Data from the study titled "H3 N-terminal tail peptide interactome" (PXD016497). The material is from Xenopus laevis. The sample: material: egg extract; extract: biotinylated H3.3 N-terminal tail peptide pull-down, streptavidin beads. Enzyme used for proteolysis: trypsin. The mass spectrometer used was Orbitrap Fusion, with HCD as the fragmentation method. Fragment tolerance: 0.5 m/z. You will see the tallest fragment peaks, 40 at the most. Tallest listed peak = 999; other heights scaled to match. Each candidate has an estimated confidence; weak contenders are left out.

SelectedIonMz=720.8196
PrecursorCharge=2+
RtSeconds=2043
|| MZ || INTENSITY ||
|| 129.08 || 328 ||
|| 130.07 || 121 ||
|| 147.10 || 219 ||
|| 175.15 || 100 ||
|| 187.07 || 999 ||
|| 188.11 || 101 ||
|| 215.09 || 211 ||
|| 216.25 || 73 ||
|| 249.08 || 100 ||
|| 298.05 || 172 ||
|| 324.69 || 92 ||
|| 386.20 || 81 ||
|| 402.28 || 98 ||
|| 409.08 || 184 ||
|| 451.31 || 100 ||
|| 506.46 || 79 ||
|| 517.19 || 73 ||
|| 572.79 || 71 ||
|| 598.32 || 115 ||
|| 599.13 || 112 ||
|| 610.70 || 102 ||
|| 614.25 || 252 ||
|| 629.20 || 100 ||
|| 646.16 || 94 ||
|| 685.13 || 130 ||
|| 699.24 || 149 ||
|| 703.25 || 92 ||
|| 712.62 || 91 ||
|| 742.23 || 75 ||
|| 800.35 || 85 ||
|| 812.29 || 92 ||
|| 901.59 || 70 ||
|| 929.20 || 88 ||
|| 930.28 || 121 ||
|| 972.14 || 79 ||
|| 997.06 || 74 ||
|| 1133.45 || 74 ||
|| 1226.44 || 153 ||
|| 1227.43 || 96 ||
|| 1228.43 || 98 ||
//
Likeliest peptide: TIFAEHISDEC(+47.98)K
Reliability: 40%
Runners-up: another sequence or form (confidence 60%)
Precursor neutral mass: 1439.625 Da
Marked peaks:
mz,ion
147.10,y(1)
298.05,y(2)
629.20,y(5)
742.23,y(6)
1226.44,y(10)
215.09,b(2)
699.24,b(6)
812.29,b(7)
129.08,y(1)-H2O
409.08,y(3)-H2O
187.07,a(2)
1227.43,y(10) iso1